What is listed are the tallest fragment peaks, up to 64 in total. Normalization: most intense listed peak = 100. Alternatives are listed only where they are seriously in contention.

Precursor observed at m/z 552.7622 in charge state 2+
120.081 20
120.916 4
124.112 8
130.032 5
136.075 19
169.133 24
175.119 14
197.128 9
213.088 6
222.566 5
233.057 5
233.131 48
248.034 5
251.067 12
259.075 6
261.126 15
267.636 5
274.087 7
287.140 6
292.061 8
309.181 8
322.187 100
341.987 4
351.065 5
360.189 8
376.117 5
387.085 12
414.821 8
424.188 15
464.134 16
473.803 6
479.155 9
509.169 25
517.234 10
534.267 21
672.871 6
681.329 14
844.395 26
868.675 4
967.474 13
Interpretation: M[Oxidation]LYFPDFR
Match probability: 0.99
Modifications: oxidation on M1
Calculated mass: 1103.5110 Da
Cleavages seen: 5 of 7
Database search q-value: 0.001
Protein's organism: Echinicola pacifica
Measured neutral mass: 1103.510 Da
Stretches of unproven order: M1-L2, P5-D6
Annotated peaks:
- Imm-F, 120.08
- Imm-Y, 136.08
- y1, 175.12
- b2-64, 197.13
- int(PD), 213.09
- a2, 233.13
- b2, 261.13
- y4(2+), 267.64
- y2, 322.19
- b3-64, 360.19
- b3, 424.19
- y4-17, 517.23
- y4, 534.27
- y5, 681.33
- y6, 844.40

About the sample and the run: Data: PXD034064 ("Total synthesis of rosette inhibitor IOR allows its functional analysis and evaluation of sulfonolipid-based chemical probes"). The study examines the function and protein binding partners of the bacterial sulfonolipid IOR-1A, an inhibitor of rosette formation in the choanoflagellate Salpingoeca rosetta. Synthetic photoaffinity IOR probes were applied to live cells or lysates of S. rosetta and of the bacteria Algoriphagus machipongonensis and Echinicola pacifica. After UV crosslinking, probe-bound proteins were enriched and identified by chemical proteomics. Proteins were subjected to digestion with trypsin.